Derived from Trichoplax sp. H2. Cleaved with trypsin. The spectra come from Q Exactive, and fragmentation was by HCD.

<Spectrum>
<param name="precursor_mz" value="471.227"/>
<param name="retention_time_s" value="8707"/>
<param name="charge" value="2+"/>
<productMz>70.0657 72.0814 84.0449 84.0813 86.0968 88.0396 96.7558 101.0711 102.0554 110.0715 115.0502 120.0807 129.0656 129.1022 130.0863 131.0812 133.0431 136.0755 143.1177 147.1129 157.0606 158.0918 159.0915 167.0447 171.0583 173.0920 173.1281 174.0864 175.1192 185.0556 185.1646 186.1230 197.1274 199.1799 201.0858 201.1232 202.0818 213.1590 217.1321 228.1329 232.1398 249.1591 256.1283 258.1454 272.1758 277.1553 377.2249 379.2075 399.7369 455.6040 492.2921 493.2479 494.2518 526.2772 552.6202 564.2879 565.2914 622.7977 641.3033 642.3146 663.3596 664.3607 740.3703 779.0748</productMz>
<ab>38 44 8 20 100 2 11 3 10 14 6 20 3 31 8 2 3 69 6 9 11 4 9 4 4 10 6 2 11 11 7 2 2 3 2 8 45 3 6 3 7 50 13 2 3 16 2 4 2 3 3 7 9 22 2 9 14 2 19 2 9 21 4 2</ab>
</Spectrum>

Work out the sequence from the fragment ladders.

A precursor at m/z 471.227 with charge 2+ means a neutral mass of 940.439 Da.

The y series goes from the C-terminus, and its starting value is water plus a proton (19.018):
y1 175.1192: +156.1014 = R
y2 232.1398: +57.0206 = G
y3 379.2075: +147.0677 = F
y4 526.2772: +147.0697 = F
y5 641.3033: +115.0261 = D
y6 740.3703: +99.0670 = V
Interval from the last y ion to the full peptide (MH+): 201.08 = possibly N + S

Putting the steps together: (201.08 Da)VDFFGR. This is not a full sequence.

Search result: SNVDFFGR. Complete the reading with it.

201.08: SN, 201.075 by calculation
Peptide mass: 940.440 Da (calculated).

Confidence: very strong
Peak identities:
| m/z | ion |
|---|---|
| 72.08 | imm V |
| 88.04 | imm D |
| 120.08 | imm F |
| 158.09 | y(1)-NH3 |
| 174.09 | a(2) |
| 175.12 | y(1) |
| 185.06 | b(2)-NH3 |
| 202.08 | b(2) |
| 232.14 | y(2) |
| 379.21 | y(3) |
| 526.28 | y(4) |
| 641.30 | y(5) |
| 740.37 | y(6) |